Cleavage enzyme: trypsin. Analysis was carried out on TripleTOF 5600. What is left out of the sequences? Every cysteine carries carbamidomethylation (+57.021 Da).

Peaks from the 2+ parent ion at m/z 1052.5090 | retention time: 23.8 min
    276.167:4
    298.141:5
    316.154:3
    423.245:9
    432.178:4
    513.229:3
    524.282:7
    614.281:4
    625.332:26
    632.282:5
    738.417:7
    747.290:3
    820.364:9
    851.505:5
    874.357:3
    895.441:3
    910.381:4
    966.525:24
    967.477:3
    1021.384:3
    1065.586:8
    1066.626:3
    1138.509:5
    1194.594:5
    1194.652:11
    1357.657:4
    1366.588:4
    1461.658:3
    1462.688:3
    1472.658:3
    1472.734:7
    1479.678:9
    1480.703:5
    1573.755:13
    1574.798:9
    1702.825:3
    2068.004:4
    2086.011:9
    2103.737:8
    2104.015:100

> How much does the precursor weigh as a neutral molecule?
Computed: 2103.003 Da. Method: (m/z − 1.00728) × 2.

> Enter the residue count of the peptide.
18 amino acid residues.

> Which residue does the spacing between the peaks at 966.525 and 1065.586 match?
Measured gap 99.061 versus residue mass 99.068: a match to valine (V).

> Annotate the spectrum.
276.167: y2+, 524.282: y4+, 625.332: y5+, 738.417: y6+, 851.505: y7+, 966.525: y8+, 1065.586: y9+, 1194.652: y10+, 1472.734: y12+, 1573.755: y13+, 316.154: b3+, 632.282: b6+, 910.381: b8+, 1138.509: b10+, 1366.588: b12+, 1479.678: b13+, 298.141: b3-H2O+, 513.229: b5-H2O+, 614.281: b6-H2O+, 1461.658: b13-H2O+, 2104.015: p+

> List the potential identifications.
1) DTVSQTDYEVDLITTFTR | confident

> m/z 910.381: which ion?
The ion at m/z 910.381 is b8+, corresponding to the first 8 residues (DTVSQTDY), charge 1+.

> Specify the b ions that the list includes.
b3, b6, b8, b10, b12 and b13.

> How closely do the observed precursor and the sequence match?
The m/z should be 1052.5077 in theory, so the error is +1.3 ppm.